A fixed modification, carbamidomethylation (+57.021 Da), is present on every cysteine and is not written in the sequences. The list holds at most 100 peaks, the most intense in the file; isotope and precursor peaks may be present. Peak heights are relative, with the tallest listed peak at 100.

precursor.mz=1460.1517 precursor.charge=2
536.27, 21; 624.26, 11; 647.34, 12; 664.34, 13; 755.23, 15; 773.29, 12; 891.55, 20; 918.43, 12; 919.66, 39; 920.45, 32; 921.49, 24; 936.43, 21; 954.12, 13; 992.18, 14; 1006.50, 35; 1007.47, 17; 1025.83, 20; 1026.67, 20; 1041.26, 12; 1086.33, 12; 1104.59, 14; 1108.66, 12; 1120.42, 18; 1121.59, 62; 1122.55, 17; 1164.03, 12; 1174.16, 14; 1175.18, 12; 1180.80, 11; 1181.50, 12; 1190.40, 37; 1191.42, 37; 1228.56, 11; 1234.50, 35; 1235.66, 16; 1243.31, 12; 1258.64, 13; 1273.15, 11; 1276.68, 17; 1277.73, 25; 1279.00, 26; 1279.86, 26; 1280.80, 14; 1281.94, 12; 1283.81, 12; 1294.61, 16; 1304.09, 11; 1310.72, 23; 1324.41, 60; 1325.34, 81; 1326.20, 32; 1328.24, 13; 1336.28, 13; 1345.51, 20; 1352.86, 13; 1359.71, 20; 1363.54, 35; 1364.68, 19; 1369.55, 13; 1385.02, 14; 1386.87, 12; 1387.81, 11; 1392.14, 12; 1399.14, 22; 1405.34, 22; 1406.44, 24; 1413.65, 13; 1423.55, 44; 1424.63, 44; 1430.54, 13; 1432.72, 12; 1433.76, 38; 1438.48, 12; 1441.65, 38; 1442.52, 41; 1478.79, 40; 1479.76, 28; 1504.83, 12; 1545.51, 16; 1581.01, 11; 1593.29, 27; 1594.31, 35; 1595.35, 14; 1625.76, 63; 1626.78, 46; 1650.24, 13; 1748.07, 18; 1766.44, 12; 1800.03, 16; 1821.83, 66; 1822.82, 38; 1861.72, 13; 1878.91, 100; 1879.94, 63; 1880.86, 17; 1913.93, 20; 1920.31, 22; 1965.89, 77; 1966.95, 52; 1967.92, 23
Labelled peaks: 536.27 [y5], 664.34 [y6], 891.55 [y8], 1006.50 [y9], 1121.59 [y10], 1234.50 [y11], 1363.54 [y12], 1478.79 [y13], 1625.76 [y14], 1821.83 [y16], 1878.91 [y17], 1965.89 [y18], 1174.16 [y21++], 1310.72 [y24++], 1294.61 [b13], 1441.65 [b14], 1913.93 [b18], 647.34 [y6-NH3], 773.29 [b8-H2O], 936.43 [b9-H2O], 1413.65 [a14], 1007.47 [y9 isotope], 1122.55 [y10 isotope], 1235.66 [y11 isotope], 1364.68 [y12 isotope], 1442.52 [b14 isotope], 1479.76 [y13 isotope], 1626.78 [y14 isotope], 1822.82 [y16 isotope], 1879.94 [y17 isotope], 1966.95 [y18 isotope]
Leading candidate: EGLGSESMYSGPVFDELDDNLQGQFGK (confidence 0.99)
Modifications: none
Calculated monoisotopic mass: 2918.2916 Da
Intensity explained: 44%
From protein: Mitochondrial glycoprotein (CHLRE_10g447100v5, A0A2K3DAY3)
Position in protein: 186-212
Measured neutral mass: 2918.289 Da
Order not fixed by the main ion series: E1-L3, G4-E6, S7-Y9, P12-V13, N20-L21, G23-K27

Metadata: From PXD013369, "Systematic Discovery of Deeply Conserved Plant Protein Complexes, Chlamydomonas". The biological source of the sample is Chlamydomonas reinhardtii. Recorded for this sample: run type: fraction series; strain: UTEX 2337 (cell wall-less); material: whole cells; extract: nuclear extract (CelLytic PN kit); method: size exclusion fractionation (BioSep-SEC-s4000), Orbitrap Fusion; fraction: 14. Digestion was done with trypsin. Low-resolution MS/MS; allow 0.5 m/z on fragment masses.